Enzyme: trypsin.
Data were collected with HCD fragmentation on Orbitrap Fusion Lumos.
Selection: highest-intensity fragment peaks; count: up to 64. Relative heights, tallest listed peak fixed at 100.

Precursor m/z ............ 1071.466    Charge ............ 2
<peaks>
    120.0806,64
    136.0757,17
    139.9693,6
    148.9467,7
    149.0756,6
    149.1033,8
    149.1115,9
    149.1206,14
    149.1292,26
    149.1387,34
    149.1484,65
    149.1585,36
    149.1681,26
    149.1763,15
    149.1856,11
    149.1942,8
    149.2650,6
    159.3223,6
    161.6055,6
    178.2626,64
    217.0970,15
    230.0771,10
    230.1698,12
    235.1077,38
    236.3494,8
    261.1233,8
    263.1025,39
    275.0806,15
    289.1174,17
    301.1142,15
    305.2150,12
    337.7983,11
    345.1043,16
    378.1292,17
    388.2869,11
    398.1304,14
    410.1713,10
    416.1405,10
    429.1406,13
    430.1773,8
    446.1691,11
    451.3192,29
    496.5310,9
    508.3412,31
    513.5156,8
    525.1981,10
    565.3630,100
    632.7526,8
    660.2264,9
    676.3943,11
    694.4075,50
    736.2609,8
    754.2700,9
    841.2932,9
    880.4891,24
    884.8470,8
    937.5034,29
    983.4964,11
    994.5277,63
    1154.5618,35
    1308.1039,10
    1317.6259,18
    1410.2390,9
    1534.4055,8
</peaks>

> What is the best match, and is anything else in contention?
FDFDDGGAYC[+57.0215]GGWEGGK[+304.2071] (near certain, 99%)

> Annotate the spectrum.
ion	m/z
y1 +K[+304.2071]	451.32
y2 +G	508.34
y3 +G	565.36
y4 +E	694.41
y5 +W	880.49
y6 +G	937.50
y7 +G	994.53
y8 +C[+57.0215]	1154.56
y9 +Y	1317.63
b2 +FD	263.10
b3 +F	410.17
b4 +D	525.20
b7 +DGG	754.27
y4-H2O	676.39
b7-H2O	736.26
a2	235.11
internal DGG	230.08
internal C[+57.0215]GG	275.08
internal DGGA	301.11
internal DDGG	345.10
internal DFD	378.13
imm(F)	120.08
imm(Y)	136.08
cleaved tag	305.22